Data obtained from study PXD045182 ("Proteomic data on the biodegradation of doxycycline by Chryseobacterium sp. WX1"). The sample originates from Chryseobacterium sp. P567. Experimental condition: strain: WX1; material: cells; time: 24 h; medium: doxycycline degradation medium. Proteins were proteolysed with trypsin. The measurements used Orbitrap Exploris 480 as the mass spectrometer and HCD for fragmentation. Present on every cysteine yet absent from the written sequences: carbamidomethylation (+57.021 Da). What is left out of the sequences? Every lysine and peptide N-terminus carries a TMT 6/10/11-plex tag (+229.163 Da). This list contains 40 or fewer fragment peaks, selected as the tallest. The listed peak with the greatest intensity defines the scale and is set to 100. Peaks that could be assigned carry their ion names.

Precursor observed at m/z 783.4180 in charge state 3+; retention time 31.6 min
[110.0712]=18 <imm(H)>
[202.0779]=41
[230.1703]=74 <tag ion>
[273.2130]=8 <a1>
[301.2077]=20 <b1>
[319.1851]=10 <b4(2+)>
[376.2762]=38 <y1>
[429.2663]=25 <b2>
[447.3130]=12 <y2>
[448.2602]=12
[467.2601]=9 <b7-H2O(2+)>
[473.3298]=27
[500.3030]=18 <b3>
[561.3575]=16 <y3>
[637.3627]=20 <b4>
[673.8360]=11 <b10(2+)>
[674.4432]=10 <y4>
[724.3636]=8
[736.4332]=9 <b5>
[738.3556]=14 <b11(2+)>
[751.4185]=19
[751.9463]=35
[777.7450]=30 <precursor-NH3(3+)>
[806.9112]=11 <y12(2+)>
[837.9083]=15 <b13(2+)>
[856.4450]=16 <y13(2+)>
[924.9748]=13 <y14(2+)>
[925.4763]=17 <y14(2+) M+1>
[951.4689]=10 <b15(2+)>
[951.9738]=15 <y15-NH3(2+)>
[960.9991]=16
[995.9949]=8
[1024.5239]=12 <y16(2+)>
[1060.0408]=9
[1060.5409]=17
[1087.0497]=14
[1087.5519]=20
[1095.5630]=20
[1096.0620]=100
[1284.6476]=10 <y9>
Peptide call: AQAHVQSIMEEAQLNAK with a sodium ion in place of a proton (+21.982 Da); the site is not settled
Confidence: probable, 90%
Protein: Ribonuclease Y (rny, A0AAJ1R4K1)
Protein positions: 173-189
Observed mass: 2347.232 Da